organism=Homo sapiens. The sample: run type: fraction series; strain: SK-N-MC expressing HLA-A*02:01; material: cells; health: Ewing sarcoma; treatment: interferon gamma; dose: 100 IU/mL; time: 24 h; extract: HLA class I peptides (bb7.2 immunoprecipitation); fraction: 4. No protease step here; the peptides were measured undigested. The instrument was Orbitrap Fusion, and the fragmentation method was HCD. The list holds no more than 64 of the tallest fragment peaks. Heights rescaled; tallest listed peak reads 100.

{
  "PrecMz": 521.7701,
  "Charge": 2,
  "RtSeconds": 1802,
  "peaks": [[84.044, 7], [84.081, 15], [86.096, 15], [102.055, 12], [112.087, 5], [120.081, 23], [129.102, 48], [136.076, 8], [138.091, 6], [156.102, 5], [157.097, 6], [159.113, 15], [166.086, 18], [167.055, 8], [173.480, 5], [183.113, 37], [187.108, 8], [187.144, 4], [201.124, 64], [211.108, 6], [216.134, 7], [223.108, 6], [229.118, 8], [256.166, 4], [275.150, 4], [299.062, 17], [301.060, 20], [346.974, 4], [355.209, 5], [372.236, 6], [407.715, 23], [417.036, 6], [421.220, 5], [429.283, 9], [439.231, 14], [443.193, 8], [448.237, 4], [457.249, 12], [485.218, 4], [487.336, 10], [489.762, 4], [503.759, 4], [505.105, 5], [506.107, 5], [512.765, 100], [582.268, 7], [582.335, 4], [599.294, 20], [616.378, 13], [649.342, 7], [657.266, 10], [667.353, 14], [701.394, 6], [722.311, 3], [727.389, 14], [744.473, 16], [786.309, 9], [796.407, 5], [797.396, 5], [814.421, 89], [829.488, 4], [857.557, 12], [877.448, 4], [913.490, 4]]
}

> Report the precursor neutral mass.
A neutral mass of 1041.526 Da follows from (m/z − 1.00728) × 2.

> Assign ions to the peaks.
84.044 Imm-E-H2O, 84.081 Imm-K-NH3, 102.055 a1, 112.087 Imm-R-NH3, 120.081 Imm-F, 136.076 Imm-Y, 166.086 y1, 201.124 a2, 211.108 b2-H2O, 216.134 internal SK, 223.108 y2, 229.118 b2, 372.236 internal SKR, 407.715 y7++, 439.231 b8++, 443.193 y4, 457.249 y8++, 512.765 precursor-H2O++, 582.268 y5-NH3, 582.335 b5-H2O, 599.294 y5, 727.389 y6, 796.407 y7-H2O, 797.396 y7-NH3, 814.421 y7, 877.448 b8, 913.490 y8

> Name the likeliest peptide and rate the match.
EVSKRYGGF (confidence 0.99)
Further peaks fit a co-eluting peptide: SVIKELRKA (2+), giving 187.108 b2, 487.336 y4, 616.378 y5, 744.473 y6, 857.557 y7